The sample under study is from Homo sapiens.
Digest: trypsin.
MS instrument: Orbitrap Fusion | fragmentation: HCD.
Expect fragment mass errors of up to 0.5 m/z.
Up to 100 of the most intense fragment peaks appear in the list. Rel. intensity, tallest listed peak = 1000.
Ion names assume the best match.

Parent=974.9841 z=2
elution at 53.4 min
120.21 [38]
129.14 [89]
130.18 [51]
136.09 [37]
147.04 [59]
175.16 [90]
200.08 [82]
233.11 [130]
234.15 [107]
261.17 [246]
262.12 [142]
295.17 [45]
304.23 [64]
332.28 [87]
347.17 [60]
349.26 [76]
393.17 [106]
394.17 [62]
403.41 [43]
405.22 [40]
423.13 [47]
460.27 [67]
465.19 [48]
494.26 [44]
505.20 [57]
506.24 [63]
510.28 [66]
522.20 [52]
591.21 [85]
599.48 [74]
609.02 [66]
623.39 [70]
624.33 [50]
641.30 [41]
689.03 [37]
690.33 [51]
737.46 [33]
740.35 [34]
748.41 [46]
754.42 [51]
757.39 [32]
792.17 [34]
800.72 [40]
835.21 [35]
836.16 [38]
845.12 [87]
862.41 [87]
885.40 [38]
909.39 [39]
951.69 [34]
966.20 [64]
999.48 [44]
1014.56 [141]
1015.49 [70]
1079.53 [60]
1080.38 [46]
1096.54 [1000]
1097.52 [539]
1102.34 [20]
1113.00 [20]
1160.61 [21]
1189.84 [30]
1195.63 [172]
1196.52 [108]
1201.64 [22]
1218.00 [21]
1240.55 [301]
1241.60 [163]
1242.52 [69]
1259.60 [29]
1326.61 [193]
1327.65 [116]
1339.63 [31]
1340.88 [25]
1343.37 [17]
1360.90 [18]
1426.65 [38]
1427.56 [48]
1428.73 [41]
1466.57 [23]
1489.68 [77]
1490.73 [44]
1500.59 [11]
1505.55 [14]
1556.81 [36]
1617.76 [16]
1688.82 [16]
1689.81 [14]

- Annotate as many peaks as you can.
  {"175.16": "y1+", "405.22": "y3+", "506.24": "y4+", "748.41": "y6+", "862.41": "y7+", "999.48": "y8+", "1096.54": "y9+", "1195.63": "y10+", "1326.61": "y11+", "1489.68": "y12+", "1688.82": "y14+", "845.12": "y14++", "261.17": "b2+", "332.28": "b3+", "460.27": "b4+", "623.39": "b5+", "754.42": "b6+", "1201.64": "b10+", "1079.53": "y9-NH3+", "737.46": "b6-NH3+", "1426.65": "b12-NH3+", "233.11": "a2+", "120.21": "immonium F", "136.09": "immonium Y", "1080.38": "y9-NH3+ isotope", "1097.52": "y9+ isotope", "1196.52": "y10+ isotope", "1327.65": "y11+ isotope", "1490.73": "y12+ isotope", "1689.81": "y14+ isotope"}

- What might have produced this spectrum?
  IFAQYMVPHNLETTER
Probability correct: 0.99

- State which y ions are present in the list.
  y1, y3, y4, y6, y7, y8, y9, y10, y11, y12 and y14.

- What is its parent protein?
  Sister chromatid cohesion protein PDS5 homolog B (PDS5B, Q9NTI5), residues 458 to 473.